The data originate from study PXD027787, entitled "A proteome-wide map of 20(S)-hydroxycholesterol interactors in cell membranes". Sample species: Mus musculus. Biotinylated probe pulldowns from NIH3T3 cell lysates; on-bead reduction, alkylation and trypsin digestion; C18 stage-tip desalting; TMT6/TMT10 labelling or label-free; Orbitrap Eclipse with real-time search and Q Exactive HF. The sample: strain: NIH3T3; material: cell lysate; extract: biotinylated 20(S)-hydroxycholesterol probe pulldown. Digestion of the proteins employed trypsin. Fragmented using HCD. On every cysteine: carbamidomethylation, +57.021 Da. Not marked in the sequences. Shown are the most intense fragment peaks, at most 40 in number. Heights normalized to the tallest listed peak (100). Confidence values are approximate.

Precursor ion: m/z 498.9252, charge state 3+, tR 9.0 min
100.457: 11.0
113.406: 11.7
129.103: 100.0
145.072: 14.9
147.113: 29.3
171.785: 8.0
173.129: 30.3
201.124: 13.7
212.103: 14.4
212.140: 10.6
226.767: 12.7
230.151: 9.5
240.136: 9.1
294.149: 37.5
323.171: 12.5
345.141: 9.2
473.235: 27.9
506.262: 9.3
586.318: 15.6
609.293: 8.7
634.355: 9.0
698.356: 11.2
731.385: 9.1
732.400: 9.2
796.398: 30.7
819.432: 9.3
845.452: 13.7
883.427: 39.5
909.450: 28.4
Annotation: 129.10 [y1-H2O], 147.11 [y1], 212.10 [y3(2+)], 230.15 [y2-CH4SO], 240.14 [b2-NH3], 294.15 [y2], 345.14 [QTD internal], 473.24 [b4], 506.26 [y4-CH4SO], 586.32 [b5], 634.36 [y5-CH4SO], 698.36 [y5], 845.45 [y7-CH4SO], 909.45 [y7]
Candidate: KQTDIPNKFEM[+15.9949]K (99%)
Calculated mass: 1493.7548 Da | Precursor mass error: -0.7 ppm | Source protein: E3 ubiquitin-protein ligase NEDD4 (Nedd4, P46935) | Position in protein: 522-533 | Measured neutral mass: 1493.754 Da | Stretches of unproven order: K1-D4, P6-N7, K8-F9